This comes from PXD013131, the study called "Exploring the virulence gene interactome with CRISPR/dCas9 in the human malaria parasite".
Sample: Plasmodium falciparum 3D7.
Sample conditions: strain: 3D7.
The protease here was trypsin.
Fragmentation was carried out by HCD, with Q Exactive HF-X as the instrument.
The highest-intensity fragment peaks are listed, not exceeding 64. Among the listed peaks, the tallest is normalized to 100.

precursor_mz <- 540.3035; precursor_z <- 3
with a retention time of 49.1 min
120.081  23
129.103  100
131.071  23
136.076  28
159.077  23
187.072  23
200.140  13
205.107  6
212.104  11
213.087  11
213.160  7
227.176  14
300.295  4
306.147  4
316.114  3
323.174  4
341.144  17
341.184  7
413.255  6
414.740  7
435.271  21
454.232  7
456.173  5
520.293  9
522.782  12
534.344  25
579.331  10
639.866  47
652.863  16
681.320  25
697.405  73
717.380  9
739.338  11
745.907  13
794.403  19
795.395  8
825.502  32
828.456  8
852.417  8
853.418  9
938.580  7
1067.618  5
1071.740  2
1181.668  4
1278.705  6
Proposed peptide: KPDPNEIKYVFIR (firm)
Mods: none
Precursor error: +0.5 ppm
Share of listed intensity explained: 55%
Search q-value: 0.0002
Residues whose order the peaks leave open: P2-D3, F11-R13
Identified fragments:
120.081  23 [immonium F]
129.103  100 [n/a]
131.071  23 [n/a]
136.076  28 [immonium Y]
159.077  23 [n/a]
187.072  23 [n/a]
200.140  13 [n/a]
205.107  6 [n/a]
212.104  11 [internal PN]
213.087  11 [internal PD]
213.160  7 [n/a]
227.176  14 [n/a]
300.295  4 [n/a]
306.147  4 [n/a]
316.114  3 [n/a]
323.174  4 [b3-H2O]
341.144  17 [internal PNE]
341.184  7 [b3]
413.255  6 [y6^2]
414.740  7 [n/a]
435.271  21 [y3]
454.232  7 [internal PNEI]
456.173  5 [internal DPNE]
520.293  9 [n/a]
522.782  12 [n/a]
534.344  25 [y4]
579.331  10 [n/a]
639.866  47 [y10^2]
652.863  16 [n/a]
681.320  25 [b6]
697.405  73 [y5]
717.380  9 [n/a]
739.338  11 [n/a]
745.907  13 [y12^2]
794.403  19 [b7]
795.395  8 [n/a]
825.502  32 [y6]
828.456  8 [n/a]
852.417  8 [n/a]
853.418  9 [n/a]
938.580  7 [y7]
1067.618  5 [y8]
1071.740  2 [n/a]
1181.668  4 [y9]
1278.705  6 [y10]